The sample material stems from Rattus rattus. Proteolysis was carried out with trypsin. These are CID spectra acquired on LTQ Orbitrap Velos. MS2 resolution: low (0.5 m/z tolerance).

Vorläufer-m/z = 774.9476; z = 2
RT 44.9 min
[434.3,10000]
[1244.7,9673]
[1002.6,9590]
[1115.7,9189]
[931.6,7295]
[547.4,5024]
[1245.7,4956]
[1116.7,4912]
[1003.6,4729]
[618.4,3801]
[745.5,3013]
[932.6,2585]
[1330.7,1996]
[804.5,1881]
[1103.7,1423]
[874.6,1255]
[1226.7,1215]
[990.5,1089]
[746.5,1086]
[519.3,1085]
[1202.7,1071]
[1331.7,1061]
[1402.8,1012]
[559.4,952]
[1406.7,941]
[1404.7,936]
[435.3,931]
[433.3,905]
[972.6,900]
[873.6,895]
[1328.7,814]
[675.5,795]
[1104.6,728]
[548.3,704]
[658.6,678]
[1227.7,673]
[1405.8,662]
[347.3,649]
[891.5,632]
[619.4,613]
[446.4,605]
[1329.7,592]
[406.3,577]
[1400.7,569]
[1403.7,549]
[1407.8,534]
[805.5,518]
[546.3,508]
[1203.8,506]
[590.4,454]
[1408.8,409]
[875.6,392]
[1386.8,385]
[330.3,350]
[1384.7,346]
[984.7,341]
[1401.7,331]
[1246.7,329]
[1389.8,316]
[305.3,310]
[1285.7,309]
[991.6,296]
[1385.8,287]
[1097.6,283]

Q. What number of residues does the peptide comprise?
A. Residues: 12.

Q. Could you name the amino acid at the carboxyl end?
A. Arginine (R)

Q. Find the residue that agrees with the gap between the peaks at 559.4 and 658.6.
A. The step is 99.2; valine (V) has residue mass 99.1 and matches it.

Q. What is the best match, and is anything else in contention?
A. [+304.2054]-EIAGESVLVTAR
Probability correct: 99%

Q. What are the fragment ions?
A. 434.3: b1, 1002.6: y10, 1115.7: y11, 931.6: y9, 547.4: b2, 1116.7: y11 isotope, 1003.6: y10 isotope, 618.4: b3, 745.5: y7, 932.6: y9 isotope, 804.5: b5, 1103.7: b8, 874.6: y8, 990.5: b7, 746.5: y7 isotope, 519.3: a2, 1202.7: b9, 559.4: y5, 435.3: b1 isotope, 972.6: b7-H2O, 873.6: b6-H2O, 675.5: b4, 1104.6: b8 isotope, 548.3: b2 isotope, 658.6: y6, 347.3: y3, 891.5: b6, 619.4: b3 isotope, 446.4: y4, 406.3: a1, 805.5: b5 isotope, 1203.8: b9 isotope, 590.4: a3, 875.6: y8 isotope, 984.7: y10-H2O, 1285.7: b10-H2O, 991.6: b7 isotope, 1097.6: y11-H2O

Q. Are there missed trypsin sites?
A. It has none.

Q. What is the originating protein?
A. Transmembrane protein 219 (Tmem219, A0A8I6AG17, Rattus norvegicus), residues 171 to 182 (not unique: other genes encoding it, 1).

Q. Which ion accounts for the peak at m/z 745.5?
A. Peak m/z 745.5 -> y7: the last 7 residues (SVLVTAR), charge 1+.

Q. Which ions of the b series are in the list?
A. b1, b2, b3, b4, b5, b6, b7, b8 and b9.